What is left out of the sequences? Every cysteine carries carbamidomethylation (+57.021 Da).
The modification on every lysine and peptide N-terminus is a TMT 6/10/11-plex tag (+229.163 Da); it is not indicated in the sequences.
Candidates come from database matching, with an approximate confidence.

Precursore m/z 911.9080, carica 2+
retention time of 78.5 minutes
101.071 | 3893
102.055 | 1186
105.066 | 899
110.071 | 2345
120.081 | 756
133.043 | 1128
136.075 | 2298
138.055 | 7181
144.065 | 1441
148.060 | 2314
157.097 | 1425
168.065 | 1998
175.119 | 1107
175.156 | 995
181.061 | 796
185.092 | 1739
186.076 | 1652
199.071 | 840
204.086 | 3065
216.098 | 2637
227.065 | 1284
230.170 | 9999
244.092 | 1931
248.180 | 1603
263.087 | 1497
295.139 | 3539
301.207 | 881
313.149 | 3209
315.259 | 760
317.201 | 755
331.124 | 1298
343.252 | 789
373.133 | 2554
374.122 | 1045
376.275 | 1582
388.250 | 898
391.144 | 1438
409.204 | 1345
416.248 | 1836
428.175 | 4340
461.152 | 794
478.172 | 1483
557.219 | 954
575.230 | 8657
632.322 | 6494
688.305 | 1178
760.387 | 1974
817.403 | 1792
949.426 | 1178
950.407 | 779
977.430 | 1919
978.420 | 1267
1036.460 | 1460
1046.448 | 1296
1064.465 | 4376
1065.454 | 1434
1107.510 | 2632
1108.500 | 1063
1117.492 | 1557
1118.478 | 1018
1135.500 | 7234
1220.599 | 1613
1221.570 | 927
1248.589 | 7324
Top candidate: WTDQGCSALPSQDE 0.99
Modified residues: only the fixed ones; Formula: C73[13C]4H116N19[15N]O29S; Matched intensity: 70%
Ions assigned: imm(Q) at 101.071, imm(E) at 102.055, imm(C(cam)) at 133.043, y1 at 148.060, int(PS-CO) at 157.097, int(PS) at 185.092, int(SQ) at 216.098, intact tag at 230.170, int(DQ) at 244.092, y2 at 263.087, int(PSQ-H2O) at 295.139, int(PSQ) at 313.149, int(SQD) at 331.124, y3-H2O at 373.133, y3-NH3 at 374.122, a1 at 388.250, y3 at 391.144, b1 at 416.248, int(PSQD) at 428.175, y4-NH3 at 461.152, y4 at 478.172, y5-H2O at 557.219, y5 at 575.230, b3 at 632.322, y6 at 688.305, b4 at 760.387, b5 at 817.403, b6 at 977.430, b7-H2O at 1046.448, b7 at 1064.465, a8 at 1107.510, b8-H2O at 1117.492, b8-NH3 at 1118.478, b8 at 1135.500, a9 at 1220.599, b9 at 1248.589

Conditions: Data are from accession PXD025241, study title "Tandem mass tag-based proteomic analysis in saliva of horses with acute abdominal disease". The sample analysed here came from Equus caballus. Experimental condition: material: saliva; mixed conditions: acute abdominal disease and healthy horses with pooled internal standard. Proteolysis was carried out with trypsin. Acquisition was done on Q Exactive Plus.